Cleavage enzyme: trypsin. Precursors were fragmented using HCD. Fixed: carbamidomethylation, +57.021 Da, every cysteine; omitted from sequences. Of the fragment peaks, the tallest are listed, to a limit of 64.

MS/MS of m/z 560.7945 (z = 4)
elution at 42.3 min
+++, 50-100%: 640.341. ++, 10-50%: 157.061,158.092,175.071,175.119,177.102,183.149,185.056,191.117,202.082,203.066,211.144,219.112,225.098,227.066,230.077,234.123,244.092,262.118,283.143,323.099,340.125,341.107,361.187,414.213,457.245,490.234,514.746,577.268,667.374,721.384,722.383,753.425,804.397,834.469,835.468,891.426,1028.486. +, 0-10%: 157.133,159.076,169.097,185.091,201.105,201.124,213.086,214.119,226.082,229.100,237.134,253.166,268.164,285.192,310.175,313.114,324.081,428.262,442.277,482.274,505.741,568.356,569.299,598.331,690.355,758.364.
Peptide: ASIRPDIVNFVHSNISNNSR [almost certain, 99%]
Modifications: none | Elemental formula: C95H154N32O31 | Error: +1.4 ppm | Intensity explained: 54% | Bonds covered: 11 of 19 | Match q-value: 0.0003 | Order not shown by the fragments: A1-S2, I3-R4, P5-D6, V8-V11, N17-S19
Labelled peaks: 175.119 is y1; 490.234 is y4; 577.268 is y5; 690.355 is y6; 804.397 is y7; 891.426 is y8; 1028.486 is y9; 514.746 is y9^2+; 159.076 is b2; 428.262 is b4; 640.341 is b6; 753.425 is b7; 158.092 is y1-NH3; 505.741 is y9-H2O^2+; 835.468 is b8-NH3; 598.331 is b11-NH3^2+; 185.091 is PD-CO internal; 201.124 is SI internal; 202.082 is SN internal; 213.086 is PD internal; 214.119 is VN internal; 225.098 is HS internal; 234.123 is NF-CO internal; 237.134 is VH internal; 262.118 is NF internal; 361.187 is VNF internal; 482.274 is IRPD internal